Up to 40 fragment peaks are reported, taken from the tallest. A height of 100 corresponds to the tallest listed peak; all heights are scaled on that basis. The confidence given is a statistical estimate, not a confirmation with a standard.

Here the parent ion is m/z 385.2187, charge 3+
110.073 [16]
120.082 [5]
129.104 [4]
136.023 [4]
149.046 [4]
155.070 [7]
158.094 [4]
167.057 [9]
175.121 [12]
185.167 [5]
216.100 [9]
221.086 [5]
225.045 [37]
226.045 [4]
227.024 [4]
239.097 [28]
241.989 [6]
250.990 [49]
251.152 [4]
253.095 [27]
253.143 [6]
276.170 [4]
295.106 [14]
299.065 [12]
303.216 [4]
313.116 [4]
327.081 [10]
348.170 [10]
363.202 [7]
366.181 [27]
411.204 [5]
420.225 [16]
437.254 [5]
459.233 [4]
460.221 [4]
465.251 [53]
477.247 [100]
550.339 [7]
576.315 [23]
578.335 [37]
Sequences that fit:
- HDLVLVGGSTR [tentative, 50%]
- HDIVLVGGSTR [tentative, 50%]
These differ only by I and L, which have the same mass.
Precursor neutral mass: 1152.634 Da
Interpreted peaks, taking the likeliest candidate: 110.073 Imm-H, 158.094 y1-NH3, 175.121 y1, 253.095 b2, 276.170 y2, 348.170 b3-H2O, 363.202 y3, 366.181 b3, 420.225 y4, 437.254 a4, 459.233 y5-H2O, 460.221 y5-NH3, 465.251 b4, 477.247 y5, 550.339 a5, 576.315 y6, 578.335 b5

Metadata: The biological source of the sample is Homo sapiens. For these spectra the fragmentation method was HCD.